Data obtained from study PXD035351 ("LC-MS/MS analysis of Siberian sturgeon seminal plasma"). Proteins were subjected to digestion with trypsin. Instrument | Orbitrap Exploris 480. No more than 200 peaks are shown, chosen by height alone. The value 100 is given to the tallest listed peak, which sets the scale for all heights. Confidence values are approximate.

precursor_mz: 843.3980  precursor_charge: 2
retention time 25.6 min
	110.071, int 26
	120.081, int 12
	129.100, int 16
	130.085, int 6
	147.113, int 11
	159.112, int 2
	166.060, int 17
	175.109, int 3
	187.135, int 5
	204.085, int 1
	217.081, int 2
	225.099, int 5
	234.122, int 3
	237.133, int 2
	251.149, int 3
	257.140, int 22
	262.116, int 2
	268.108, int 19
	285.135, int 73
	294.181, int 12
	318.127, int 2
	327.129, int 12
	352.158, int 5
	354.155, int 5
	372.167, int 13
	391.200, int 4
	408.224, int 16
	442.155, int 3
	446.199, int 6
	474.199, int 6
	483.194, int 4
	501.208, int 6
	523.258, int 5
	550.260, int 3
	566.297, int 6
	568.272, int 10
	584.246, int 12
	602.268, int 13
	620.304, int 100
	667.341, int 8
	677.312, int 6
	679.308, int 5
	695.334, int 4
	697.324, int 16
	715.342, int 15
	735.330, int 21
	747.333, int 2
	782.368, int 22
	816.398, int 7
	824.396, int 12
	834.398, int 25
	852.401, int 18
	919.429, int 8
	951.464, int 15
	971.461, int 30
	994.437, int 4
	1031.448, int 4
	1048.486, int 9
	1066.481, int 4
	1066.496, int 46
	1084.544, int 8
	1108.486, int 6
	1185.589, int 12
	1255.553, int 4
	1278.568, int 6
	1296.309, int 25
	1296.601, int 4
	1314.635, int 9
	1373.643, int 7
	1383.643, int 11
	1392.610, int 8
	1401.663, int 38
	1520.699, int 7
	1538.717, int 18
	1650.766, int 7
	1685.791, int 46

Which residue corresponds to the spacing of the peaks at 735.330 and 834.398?
Gap of 99.068 observed, consistent with residue mass 99.068 for valine (V).

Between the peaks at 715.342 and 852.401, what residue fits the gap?
gap=137.059; residue=histidine (H); residue mass=137.059

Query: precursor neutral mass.
1684.781 Da [(m/z − 1.00728) × 2].

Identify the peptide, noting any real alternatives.
1. FHSETLHVDPDNFK: confident

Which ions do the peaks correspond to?
ion	m/z
y1	147.113
y2	294.181
y3	408.224
y5	620.304
y6	735.330
y7	834.398
y8	971.461
y9	1084.544
y10	1185.589
y11	1314.635
y12	1401.663
y13	1538.717
b2	285.135
b3	372.167
b4	501.208
b6	715.342
b7	852.401
b8	951.464
b9	1066.496
b11	1278.568
b12	1392.610
y1-NH3	130.085
y3-NH3	391.200
y12-H2O	1383.643
b3-H2O	354.155
b4-H2O	483.194
b5-H2O	584.246
b6-H2O	697.324
b9-H2O	1048.486
a2	257.140
precursor	1685.791
int SE	217.081
int HS	225.099
int HV	237.133
int LH	251.149
int SET	318.127
int PDN	327.129
int DPDN	442.155
int PDNF	474.199
imm(H)	110.071
imm(F)	120.081

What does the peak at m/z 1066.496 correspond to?
The peak at m/z 1066.496 is assigned to b9, which represents the first 9 residues (FHSETLHVD), charge 1+.